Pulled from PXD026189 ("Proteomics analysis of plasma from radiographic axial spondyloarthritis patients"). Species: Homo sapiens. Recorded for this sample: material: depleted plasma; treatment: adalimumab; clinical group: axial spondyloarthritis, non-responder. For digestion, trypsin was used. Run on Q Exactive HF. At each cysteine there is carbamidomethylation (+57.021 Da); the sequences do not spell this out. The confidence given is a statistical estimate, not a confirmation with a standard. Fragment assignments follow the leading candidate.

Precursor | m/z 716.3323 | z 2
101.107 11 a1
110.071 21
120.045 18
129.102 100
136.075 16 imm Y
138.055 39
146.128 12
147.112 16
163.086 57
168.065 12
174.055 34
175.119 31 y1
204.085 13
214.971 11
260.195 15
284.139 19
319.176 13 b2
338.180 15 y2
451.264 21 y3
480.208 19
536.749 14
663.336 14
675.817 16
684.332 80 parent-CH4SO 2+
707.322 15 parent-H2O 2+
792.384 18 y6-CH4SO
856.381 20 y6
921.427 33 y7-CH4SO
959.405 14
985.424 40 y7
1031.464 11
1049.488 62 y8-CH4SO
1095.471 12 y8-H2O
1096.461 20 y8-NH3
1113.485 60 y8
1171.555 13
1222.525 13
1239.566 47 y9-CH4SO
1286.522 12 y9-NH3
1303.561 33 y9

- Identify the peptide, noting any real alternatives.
  KW[+3.9949]QEEM[+15.9949]ELYR 0.90